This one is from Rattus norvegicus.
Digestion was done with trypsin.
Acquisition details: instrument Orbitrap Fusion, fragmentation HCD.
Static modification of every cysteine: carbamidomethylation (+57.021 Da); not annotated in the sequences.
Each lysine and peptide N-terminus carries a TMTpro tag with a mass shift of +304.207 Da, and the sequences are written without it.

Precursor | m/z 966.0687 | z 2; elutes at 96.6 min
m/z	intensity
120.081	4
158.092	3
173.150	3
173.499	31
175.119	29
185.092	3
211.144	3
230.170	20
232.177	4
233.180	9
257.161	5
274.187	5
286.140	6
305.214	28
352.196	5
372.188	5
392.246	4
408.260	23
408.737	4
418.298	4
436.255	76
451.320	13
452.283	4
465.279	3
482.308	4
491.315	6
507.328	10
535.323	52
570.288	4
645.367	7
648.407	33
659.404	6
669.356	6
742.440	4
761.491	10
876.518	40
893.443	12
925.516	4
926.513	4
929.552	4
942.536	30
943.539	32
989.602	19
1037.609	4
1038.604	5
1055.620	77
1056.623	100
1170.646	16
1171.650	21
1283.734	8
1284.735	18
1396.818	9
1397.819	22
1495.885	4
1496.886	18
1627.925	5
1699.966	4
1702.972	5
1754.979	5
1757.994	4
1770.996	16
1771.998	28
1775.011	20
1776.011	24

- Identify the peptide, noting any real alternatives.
  MVLLDLPSIGSQVVR (0.99)

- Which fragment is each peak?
  m/z 175.119: y1
m/z 274.187: y2
m/z 645.367: y6
m/z 942.536: y9
m/z 1055.620: y10
m/z 1170.646: y11
m/z 1283.734: y12
m/z 1396.818: y13
m/z 1495.885: y14
m/z 436.255: b1
m/z 535.323: b2
m/z 648.407: b3
m/z 761.491: b4
m/z 876.518: b5
m/z 989.602: b6
m/z 158.092: y1-NH3
m/z 257.161: y2-NH3
m/z 925.516: y9-NH3
m/z 1037.609: y10-H2O
m/z 408.260: a1
m/z 507.328: a2
m/z 185.092: PS internal
m/z 211.144: LP internal
m/z 372.188: GSQV internal
m/z 570.288: PSIGSQ internal
m/z 305.214: tag ion
m/z 926.513: y9-NH3 M+1
m/z 943.539: y9 M+1
m/z 1038.604: y10-H2O M+1
m/z 1056.623: y10 M+1
m/z 1171.650: y11 M+1